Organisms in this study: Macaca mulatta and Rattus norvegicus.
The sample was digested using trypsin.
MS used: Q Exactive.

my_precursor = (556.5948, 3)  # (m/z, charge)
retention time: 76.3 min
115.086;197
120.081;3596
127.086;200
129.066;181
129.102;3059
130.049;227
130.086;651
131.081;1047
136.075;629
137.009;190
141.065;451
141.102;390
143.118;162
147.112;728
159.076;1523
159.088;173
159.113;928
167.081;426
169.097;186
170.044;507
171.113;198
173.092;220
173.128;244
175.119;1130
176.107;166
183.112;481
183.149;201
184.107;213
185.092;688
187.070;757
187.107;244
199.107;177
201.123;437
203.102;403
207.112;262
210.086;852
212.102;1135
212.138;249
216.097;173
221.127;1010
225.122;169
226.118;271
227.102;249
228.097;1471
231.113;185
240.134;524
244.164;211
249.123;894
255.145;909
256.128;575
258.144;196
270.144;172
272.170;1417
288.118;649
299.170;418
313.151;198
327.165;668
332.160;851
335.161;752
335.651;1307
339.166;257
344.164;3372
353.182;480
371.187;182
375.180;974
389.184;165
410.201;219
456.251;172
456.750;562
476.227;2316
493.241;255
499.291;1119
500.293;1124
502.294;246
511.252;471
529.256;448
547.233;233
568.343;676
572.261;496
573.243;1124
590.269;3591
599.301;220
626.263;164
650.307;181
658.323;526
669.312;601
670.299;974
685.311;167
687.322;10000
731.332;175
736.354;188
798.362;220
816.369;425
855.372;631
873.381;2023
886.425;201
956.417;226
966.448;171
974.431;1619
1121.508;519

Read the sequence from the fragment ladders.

The precursor sits at m/z 556.5948 with charge 3+, so the neutral mass is 1666.763 Da.

Start at 19.018 (water plus a proton) and follow the y series from the C-terminus:
y1 175.119: +156.101 = R
y2 272.170: +97.051 = P
y3 375.180: +103.010 = C
y4 476.227: +101.047 = T
y5 590.269: +114.042 = N
y6 687.322: +97.053 = P
y7 816.369: +129.047 = E
y8 873.381: +57.012 = G
y9 974.431: +101.050 = T
y10 1121.508: +147.077 = F
Subtracting the last y ion from MH+: 546.26 = an unresolved gap

Result: <gap 546.26>FTGEPNTCPR, incomplete where a mass is shown.

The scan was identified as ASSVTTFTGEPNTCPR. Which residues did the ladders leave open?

546.26 Da is ASSVTT, whose residues add up to 546.265.
Total: 1666.762 Da calculated, 1666.763 Da from the precursor.

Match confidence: firm
Ion assignments: 687.322 is y6, 120.081 is imm(F), 590.269 is y5, 344.164 is y6++, 476.227 is y4, 873.381 is y8, 974.431 is y9, 159.076 is b2, 228.097 is b3-H2O, 272.170 is y2, 335.651 is y6-NH3++, 212.102 is int PN, 175.119 is y1, 573.243 is y5-NH3, 131.081 is a2, 221.127 is int TF-CO, 375.180 is y3, 670.299 is y6-NH3, 159.113 is int SV-CO, 255.145 is y2-NH3, 249.123 is int TF, 187.070 is int GE, 335.161 is y6-H2O++, 185.092 is int TT-H2O, 327.165 is b4-H2O, 288.118 is int TGE, 855.372 is y8-H2O, 669.312 is y6-H2O, 1121.508 is y10, 572.261 is y5-H2O, 183.112 is int VT-H2O, 141.065 is b2-H2O, 529.256 is b6-H2O, 201.123 is int VT, 816.369 is y7, 203.102 is int TT, 227.102 is int EP, 173.128 is int VT-CO, 187.107 is int SV, 956.417 is y9-H2O, 184.107 is int PN-CO, 313.151 is int PNT, 169.097 is int SV-H2O, 231.113 is int TF-H2O, 199.107 is int EP-CO, 216.097 is int NT